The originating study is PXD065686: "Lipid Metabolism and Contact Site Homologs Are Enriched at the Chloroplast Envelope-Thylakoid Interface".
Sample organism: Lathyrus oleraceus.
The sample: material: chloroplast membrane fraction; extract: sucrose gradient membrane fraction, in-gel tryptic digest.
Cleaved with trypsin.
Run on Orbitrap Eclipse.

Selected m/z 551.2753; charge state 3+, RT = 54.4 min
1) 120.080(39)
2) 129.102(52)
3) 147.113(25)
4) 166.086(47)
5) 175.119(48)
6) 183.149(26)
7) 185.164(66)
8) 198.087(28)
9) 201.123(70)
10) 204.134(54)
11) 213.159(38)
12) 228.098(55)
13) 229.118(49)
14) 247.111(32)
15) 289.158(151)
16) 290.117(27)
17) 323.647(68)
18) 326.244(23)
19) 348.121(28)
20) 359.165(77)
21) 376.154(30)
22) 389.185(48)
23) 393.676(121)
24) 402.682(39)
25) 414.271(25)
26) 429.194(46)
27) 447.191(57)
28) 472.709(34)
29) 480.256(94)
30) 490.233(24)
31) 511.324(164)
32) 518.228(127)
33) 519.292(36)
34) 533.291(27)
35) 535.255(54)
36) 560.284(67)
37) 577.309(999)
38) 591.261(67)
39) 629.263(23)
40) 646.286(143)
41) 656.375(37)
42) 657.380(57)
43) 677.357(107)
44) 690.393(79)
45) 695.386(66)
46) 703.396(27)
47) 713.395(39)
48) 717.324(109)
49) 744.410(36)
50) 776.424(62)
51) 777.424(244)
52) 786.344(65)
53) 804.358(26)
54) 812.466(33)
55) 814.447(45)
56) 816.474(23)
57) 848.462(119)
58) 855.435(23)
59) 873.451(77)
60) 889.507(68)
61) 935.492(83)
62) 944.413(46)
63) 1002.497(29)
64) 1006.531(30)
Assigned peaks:
577.309 y5+
777.424 y7+
289.158 y5++
646.286 b6+
518.228 b5+
848.462 y8+
717.324 b7+
480.256 y4+
935.492 y9+
690.393 y6+
201.123 int(SL)
560.284 y5-NH3+
786.344 b8-H2O+
447.191 b4+
175.119 y1+
944.413 b10-H2O+
120.080 immonium F
247.111 b2+
376.154 b3+
1006.531 y10+
348.121 int(M[Oxidation]EA)
804.358 b8+
490.233 a5+
629.263 b6-NH3+
Best candidate: VM[Oxidation]EAAQASASLPGTFR (confidence 0.99)
Mods: oxidation on M2
Elemental formula: C70H114N20O24S
Calculated mass: 1650.8036 Da
Precursor error: +0.3 ppm
Share of listed intensity explained: 57%
Backbone bonds with an ion: 12 of 15
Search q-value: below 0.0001
Source protein: Rhomboid-like protein 11 (KIW84_060966, A0A9D4W142)
Residues the ladder does not order: V1-M2, G13-F15